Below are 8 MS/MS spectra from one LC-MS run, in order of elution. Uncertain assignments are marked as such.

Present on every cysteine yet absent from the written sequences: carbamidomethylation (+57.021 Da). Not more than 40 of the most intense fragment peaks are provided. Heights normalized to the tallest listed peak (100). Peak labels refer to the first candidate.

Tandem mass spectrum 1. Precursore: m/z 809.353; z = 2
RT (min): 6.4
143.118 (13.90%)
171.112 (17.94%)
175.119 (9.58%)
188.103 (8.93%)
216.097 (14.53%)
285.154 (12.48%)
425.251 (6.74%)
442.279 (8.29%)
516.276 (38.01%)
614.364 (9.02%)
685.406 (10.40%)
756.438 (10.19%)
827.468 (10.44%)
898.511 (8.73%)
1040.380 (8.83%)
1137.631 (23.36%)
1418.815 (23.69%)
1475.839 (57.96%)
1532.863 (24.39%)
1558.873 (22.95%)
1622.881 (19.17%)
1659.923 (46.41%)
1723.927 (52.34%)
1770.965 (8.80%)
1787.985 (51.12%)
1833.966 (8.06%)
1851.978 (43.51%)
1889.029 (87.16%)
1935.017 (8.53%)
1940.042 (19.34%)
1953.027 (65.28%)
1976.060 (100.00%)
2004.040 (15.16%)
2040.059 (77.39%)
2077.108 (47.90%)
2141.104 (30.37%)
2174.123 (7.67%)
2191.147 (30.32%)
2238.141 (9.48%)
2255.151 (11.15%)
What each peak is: -
Peptide: none found

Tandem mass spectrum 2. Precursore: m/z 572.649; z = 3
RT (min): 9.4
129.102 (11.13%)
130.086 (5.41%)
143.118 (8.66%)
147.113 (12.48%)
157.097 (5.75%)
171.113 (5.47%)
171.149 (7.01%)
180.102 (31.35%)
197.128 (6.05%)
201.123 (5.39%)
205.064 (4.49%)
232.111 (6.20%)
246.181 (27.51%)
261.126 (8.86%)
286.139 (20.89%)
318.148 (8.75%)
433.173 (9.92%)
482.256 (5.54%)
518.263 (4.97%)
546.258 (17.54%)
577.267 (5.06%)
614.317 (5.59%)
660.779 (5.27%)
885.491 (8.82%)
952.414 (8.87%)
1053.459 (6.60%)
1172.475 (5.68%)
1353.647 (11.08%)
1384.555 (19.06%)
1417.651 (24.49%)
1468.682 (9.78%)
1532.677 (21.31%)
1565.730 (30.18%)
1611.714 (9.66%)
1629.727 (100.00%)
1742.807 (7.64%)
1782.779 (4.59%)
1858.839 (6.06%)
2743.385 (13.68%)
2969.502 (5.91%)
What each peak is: -
Peptide: no peptide assigned
Several fragments fit a peptide of similar m/z: IM(ox)GLDLPDGGHLTHGYM(ox)SDVK [z=4] - 147.11 is y1, 246.18 is y2, 261.13 is b2, 318.15 is b3, 546.26 is b5, 952.41 is y8, 1417.65 is y13, 1532.68 is y14, 1629.73 is y15, 1742.81 is y16

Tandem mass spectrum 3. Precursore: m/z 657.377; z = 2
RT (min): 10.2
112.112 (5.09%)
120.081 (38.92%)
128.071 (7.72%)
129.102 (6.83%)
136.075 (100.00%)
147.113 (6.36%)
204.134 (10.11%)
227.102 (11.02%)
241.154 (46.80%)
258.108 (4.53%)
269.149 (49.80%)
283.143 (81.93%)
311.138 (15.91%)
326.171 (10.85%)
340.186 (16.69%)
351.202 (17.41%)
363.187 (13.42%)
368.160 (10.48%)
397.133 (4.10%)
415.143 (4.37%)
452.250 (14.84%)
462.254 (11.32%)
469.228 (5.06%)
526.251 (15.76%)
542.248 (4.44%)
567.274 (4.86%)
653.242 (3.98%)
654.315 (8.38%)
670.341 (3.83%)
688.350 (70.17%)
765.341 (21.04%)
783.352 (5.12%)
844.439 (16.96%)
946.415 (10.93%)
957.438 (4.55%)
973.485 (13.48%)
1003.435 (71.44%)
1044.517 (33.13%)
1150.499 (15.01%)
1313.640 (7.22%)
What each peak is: -
Peptide: none found

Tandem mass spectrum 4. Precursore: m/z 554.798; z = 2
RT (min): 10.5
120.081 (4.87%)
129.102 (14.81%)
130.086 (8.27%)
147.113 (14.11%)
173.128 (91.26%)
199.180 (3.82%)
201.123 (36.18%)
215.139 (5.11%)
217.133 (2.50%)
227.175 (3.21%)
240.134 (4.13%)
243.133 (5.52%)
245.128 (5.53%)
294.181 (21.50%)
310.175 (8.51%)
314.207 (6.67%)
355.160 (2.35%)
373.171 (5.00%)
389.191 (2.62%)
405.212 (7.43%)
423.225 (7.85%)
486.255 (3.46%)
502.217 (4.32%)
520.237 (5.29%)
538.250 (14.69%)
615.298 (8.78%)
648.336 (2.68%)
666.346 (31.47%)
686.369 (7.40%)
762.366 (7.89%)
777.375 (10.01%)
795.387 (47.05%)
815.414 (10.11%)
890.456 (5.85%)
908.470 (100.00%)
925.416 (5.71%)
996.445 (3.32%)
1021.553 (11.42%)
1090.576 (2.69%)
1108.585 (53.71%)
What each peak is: 147.11 is y1 +K, 294.18 is y2 +F, 666.35 is y5 +EKD, 795.39 is y6 +E, 908.47 is y7 +I, 201.12 is b2 +VT, 314.21 is b3 +I, 815.41 is b7, 129.10 is y1-18, 130.09 is y1-17, 648.34 is y5-18, 777.38 is y6-18, 389.19 is y6-18^2+, 890.46 is y7-18, 173.13 is a2, 1108.59 is precursor, 215.14 is int TI, 243.13 is int IE, 355.16 is int EKD-18, 373.17 is int EKD, 502.22 is int EEKD, 520.24 is int EKDF, 120.08 is Imm-F
Peptide: VTIEEKDFK [favoured, 75%] / other [outside chance, 25%]

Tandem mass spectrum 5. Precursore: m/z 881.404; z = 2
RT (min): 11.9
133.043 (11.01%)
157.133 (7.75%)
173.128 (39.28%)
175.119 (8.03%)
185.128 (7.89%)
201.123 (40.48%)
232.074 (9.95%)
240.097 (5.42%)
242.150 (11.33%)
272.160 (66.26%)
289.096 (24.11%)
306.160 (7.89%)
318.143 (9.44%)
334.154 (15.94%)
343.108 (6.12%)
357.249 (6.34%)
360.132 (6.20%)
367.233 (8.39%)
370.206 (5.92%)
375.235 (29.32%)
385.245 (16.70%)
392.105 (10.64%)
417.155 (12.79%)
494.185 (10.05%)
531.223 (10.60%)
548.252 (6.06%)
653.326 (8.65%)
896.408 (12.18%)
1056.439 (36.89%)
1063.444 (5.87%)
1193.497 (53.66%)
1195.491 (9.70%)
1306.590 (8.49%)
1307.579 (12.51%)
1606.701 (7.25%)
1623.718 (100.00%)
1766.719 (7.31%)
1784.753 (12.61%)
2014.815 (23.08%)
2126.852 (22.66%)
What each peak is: -
Peptide: none found

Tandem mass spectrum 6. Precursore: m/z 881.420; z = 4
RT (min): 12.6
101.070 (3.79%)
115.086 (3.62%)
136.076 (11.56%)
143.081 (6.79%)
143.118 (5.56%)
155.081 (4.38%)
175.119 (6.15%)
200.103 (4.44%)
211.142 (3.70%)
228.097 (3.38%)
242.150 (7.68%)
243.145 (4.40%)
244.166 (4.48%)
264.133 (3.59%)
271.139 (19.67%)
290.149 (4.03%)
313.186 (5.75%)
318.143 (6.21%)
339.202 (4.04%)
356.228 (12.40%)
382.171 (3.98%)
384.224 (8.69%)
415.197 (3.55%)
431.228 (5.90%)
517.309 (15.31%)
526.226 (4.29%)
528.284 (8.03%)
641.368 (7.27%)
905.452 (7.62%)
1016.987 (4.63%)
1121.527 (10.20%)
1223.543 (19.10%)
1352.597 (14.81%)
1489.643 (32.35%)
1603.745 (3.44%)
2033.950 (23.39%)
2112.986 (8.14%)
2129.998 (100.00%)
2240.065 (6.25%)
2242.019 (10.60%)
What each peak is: -
Peptide: no reliable match

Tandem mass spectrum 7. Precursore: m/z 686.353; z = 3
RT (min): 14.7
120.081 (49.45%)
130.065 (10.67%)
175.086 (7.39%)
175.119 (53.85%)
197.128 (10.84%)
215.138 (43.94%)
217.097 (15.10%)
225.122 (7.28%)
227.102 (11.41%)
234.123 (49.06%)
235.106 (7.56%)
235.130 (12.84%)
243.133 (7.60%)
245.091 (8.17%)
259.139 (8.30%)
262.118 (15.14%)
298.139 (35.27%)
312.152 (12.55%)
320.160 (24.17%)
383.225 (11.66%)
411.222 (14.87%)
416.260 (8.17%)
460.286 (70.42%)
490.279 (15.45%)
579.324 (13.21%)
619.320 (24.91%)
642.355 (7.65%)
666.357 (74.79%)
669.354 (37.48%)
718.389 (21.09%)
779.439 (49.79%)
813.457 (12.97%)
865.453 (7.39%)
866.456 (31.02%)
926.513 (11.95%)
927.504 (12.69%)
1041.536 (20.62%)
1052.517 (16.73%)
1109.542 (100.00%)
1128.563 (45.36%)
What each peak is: -
Peptide: unassigned

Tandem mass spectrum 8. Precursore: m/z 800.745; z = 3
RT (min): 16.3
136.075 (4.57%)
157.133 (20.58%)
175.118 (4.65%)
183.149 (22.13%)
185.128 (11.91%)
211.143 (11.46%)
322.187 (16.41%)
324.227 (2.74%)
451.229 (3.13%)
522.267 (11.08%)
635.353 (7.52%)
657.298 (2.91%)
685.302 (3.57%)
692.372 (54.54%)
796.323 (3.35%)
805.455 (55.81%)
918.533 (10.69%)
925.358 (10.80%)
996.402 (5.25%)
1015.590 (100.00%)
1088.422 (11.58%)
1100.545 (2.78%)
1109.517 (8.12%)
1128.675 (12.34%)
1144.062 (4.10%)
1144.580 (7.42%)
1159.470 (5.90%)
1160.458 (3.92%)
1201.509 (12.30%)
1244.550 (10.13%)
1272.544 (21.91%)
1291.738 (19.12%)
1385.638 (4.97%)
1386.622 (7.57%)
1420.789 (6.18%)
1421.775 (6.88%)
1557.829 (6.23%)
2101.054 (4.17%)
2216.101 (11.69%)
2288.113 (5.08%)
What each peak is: -
Peptide: none found

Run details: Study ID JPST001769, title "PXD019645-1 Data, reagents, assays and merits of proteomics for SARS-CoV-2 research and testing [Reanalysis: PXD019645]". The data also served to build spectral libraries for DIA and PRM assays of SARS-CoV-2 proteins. The proteins had been digested by trypsin. Spectra from Orbitrap Fusion Lumos.